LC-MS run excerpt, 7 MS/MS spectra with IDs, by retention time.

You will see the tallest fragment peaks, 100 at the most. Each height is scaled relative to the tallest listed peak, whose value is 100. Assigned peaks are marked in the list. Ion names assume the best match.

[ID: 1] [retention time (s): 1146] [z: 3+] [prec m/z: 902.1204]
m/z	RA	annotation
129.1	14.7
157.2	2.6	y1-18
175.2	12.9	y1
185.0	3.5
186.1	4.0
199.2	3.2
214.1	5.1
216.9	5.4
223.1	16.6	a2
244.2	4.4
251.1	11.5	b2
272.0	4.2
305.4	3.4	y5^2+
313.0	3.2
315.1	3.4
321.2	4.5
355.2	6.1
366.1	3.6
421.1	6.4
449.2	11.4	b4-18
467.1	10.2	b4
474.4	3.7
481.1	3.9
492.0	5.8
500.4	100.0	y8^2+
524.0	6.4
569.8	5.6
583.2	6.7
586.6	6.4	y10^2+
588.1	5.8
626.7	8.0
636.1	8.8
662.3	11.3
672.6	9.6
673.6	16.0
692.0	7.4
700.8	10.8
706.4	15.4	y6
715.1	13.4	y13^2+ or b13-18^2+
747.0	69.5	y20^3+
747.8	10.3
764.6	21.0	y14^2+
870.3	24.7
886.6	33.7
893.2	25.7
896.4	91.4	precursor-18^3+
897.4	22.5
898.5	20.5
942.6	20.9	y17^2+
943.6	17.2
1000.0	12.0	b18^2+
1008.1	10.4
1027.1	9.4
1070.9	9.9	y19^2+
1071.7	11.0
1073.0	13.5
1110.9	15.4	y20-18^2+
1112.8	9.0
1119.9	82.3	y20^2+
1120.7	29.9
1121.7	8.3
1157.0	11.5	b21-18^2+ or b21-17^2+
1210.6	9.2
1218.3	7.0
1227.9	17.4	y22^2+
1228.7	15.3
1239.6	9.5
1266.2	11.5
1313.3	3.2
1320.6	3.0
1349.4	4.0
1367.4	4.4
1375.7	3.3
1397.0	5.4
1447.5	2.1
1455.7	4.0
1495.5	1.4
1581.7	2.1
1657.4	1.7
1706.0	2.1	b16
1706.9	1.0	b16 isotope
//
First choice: SYSEPEKINEVGLSGDHRPHPTVR [confident]
Calculated mass: 2703.3365 Da

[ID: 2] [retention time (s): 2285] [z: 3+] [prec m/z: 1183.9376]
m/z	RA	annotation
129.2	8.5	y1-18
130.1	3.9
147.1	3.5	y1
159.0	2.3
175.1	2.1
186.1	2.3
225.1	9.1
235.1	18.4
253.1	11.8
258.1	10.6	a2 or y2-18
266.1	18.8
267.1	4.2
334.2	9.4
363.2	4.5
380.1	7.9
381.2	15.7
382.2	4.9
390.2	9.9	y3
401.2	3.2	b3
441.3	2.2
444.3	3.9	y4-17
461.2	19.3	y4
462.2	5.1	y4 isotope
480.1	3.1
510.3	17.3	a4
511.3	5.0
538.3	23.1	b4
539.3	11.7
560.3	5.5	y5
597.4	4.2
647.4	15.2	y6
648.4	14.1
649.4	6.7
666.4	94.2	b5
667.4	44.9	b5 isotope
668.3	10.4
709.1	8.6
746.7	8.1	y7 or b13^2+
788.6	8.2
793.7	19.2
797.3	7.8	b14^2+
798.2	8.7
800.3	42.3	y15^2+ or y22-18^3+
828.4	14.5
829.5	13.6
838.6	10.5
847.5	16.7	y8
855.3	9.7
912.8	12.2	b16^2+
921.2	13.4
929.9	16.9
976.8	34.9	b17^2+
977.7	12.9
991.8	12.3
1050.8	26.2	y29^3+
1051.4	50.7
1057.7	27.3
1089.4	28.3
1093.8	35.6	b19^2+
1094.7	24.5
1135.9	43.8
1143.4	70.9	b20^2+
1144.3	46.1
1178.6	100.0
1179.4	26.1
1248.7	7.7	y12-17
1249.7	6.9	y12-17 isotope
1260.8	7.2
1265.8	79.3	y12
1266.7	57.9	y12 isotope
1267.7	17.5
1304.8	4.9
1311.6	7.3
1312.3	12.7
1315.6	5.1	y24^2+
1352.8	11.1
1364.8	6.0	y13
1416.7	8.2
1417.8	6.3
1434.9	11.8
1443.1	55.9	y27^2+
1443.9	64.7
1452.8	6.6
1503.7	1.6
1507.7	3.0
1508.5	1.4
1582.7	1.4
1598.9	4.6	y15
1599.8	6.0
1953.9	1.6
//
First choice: WVDHKPASNVQTETVMQPHVPHAITVSVANEK [confident]
Calculated mass: 3548.7834 Da

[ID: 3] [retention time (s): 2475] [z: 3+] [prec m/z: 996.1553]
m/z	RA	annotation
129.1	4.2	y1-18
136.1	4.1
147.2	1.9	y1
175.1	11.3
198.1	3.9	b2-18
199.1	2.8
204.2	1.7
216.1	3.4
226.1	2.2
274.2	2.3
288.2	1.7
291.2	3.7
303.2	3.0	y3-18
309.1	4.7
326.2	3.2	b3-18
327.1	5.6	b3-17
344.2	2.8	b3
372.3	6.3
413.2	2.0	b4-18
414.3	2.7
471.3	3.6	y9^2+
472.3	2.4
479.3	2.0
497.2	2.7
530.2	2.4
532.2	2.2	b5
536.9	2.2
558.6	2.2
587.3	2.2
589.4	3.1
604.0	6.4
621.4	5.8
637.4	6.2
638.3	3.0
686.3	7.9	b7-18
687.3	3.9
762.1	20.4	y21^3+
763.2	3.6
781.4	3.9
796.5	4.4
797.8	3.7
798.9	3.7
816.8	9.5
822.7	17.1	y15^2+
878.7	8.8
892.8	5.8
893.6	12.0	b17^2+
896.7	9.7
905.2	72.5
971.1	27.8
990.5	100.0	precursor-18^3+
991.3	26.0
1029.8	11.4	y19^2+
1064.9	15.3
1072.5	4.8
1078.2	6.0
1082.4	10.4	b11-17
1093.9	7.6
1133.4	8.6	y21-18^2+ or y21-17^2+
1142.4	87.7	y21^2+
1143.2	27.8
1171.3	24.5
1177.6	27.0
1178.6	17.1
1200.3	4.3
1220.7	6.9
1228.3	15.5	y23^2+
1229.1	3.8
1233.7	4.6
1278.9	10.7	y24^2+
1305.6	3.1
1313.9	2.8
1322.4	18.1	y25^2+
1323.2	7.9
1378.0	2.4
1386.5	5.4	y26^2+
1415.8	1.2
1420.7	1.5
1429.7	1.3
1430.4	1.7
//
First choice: QSQSTGDPQGLQDRPSCFIPRVPGNSSK [confident]
Calculated mass: 2985.4363 Da

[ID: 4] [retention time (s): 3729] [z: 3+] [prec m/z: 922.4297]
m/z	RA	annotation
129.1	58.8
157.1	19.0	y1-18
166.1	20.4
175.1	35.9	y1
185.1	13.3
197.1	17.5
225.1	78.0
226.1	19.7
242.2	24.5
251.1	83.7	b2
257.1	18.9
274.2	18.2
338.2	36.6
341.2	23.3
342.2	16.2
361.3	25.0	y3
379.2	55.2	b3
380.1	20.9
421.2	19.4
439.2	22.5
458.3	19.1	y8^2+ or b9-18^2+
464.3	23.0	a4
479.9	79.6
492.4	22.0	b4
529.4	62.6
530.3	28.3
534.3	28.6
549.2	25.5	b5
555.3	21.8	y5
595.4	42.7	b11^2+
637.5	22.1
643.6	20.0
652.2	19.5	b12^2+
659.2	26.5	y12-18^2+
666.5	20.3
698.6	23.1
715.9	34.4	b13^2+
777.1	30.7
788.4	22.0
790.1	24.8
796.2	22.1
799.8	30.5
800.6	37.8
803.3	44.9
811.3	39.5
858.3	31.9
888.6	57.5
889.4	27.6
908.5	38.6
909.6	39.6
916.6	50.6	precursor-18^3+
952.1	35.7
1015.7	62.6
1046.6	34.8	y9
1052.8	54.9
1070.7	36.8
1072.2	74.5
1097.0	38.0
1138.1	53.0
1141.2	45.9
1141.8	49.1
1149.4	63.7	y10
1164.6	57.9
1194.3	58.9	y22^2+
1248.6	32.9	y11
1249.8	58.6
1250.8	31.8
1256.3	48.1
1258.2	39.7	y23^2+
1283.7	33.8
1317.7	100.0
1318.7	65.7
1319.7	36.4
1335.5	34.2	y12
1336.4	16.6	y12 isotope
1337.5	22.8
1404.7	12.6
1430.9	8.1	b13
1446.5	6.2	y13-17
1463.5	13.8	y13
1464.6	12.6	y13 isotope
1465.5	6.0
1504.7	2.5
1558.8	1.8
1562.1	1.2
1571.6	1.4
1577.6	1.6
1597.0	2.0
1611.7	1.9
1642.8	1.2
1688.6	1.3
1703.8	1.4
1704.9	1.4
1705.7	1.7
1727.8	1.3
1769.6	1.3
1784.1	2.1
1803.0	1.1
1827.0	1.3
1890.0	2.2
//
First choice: IHQIGPGMVQQIQSVCMECQGHGER [confident]
Calculated mass: 2764.2666 Da

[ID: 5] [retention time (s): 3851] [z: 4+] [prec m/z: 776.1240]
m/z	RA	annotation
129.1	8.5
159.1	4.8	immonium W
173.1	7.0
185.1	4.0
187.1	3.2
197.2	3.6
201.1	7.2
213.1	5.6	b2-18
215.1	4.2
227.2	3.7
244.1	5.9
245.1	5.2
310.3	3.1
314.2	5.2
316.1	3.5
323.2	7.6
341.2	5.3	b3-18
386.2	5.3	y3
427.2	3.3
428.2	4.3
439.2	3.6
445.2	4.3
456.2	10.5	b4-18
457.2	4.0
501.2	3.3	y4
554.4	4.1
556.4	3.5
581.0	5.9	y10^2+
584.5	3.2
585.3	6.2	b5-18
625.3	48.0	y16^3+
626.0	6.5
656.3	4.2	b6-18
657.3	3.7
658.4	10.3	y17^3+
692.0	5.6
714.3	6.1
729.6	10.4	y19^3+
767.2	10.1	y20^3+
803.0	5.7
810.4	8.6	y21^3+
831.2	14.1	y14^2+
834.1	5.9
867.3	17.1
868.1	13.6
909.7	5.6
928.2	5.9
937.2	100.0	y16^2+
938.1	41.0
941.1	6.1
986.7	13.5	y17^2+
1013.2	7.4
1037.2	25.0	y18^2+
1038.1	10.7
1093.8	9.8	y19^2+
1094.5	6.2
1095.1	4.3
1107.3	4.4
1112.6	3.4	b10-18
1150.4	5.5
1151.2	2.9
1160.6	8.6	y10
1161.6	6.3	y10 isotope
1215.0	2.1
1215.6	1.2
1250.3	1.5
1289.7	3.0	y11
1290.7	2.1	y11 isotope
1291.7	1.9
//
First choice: ETQDEAELLTVPDGWKEPAFSKEDNPR [confident]
Calculated mass: 3100.4625 Da

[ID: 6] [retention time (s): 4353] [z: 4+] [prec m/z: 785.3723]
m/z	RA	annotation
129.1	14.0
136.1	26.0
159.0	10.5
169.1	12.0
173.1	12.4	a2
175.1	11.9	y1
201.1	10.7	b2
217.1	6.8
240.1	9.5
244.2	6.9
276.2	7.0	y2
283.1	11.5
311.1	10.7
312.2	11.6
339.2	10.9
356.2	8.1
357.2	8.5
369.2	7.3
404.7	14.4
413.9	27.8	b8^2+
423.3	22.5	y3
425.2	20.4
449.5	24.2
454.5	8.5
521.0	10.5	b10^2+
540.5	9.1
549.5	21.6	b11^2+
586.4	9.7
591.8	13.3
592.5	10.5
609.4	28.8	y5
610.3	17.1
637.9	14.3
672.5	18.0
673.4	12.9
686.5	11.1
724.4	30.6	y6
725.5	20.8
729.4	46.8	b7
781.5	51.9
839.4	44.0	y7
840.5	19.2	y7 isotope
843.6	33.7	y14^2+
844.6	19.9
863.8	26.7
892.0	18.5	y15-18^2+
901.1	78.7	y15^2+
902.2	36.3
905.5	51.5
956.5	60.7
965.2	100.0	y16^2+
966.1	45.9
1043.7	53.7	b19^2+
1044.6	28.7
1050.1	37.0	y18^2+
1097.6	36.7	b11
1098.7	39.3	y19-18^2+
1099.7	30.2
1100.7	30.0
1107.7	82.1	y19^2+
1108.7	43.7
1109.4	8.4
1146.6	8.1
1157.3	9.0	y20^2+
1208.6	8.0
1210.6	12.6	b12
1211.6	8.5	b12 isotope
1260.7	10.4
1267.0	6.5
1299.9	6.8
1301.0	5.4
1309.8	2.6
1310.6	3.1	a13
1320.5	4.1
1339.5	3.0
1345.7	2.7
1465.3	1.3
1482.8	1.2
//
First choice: LSDRLGSPVDGLQDMDRDDLTDDSVFTR [confident]
Calculated mass: 3137.4571 Da

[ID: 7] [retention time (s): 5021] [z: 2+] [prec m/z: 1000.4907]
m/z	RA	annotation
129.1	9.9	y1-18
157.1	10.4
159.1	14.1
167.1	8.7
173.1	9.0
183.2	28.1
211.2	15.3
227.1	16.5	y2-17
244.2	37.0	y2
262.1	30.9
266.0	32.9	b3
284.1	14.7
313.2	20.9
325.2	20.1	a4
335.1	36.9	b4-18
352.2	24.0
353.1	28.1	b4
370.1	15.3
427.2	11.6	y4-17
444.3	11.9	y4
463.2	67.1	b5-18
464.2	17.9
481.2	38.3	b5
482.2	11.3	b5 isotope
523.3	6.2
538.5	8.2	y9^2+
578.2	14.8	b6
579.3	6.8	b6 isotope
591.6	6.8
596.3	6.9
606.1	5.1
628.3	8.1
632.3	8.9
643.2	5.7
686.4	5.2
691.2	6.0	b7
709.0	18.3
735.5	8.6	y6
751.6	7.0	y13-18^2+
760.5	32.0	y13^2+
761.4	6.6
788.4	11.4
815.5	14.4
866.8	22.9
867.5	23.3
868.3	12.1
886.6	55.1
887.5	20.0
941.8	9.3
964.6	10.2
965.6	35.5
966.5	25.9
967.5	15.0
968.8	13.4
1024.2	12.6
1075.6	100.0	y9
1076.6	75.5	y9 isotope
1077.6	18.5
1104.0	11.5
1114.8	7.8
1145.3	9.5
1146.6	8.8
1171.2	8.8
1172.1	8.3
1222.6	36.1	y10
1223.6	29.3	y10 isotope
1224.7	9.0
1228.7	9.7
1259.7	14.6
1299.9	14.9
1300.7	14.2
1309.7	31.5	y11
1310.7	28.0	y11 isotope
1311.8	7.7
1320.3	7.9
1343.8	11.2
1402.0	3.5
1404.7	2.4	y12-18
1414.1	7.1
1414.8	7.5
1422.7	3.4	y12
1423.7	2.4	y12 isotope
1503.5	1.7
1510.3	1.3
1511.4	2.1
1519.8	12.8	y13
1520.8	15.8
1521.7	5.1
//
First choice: [Gln->pyro-Glu]-QGPSQPLSFPENYQSLPK [confident]
Calculated mass: 1998.9687 Da

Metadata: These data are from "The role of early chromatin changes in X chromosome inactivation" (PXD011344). This one is from Mus musculus. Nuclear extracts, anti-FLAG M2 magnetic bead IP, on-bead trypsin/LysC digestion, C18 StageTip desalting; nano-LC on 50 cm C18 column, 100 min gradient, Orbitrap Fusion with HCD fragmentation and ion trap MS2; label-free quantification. The digesting enzyme was trypsin. Spectra from Orbitrap Fusion, fragmentation method HCD. MS2 resolution: low (0.5 m/z tolerance).